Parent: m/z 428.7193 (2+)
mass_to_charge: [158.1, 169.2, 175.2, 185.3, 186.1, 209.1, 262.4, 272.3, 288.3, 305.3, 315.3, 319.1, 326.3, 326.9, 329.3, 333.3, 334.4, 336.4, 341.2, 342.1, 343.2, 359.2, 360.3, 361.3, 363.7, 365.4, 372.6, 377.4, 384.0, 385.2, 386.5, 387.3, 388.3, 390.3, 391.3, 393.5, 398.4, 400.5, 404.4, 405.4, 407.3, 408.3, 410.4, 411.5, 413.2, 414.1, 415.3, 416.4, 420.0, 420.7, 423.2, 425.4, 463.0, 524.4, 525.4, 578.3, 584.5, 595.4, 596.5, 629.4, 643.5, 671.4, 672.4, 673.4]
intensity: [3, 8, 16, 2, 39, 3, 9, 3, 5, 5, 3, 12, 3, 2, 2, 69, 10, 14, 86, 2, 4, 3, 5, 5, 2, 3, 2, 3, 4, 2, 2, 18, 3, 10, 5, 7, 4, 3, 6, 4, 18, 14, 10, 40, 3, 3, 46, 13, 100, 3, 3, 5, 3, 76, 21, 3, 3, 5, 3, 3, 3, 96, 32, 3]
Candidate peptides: {"ANFVYSR": "99%"}
Fragment annotation: {"175.2": "y1", "262.4": "y2", "425.4": "y3", "524.4": "y4", "671.4": "y5", "336.4": "y5²⁺", "186.1": "b2", "333.3": "b3", "595.4": "b5", "407.3": "y3-H2O", "169.2": "b2-NH3", "415.3": "b4-NH3", "578.3": "b5-NH3", "305.3": "a3", "420.0": "parent-H2O²⁺", "416.4": "b4-NH3 iso1", "525.4": "y4 iso1", "672.4": "y5 iso1"}

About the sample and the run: The study covers Bathymodiolus thermophilus and Bathymodiolus azoricus. Recorded for this sample: material: gill tissue. Proteolysis was carried out with trypsin. MS2 resolution: low (0.5 m/z tolerance).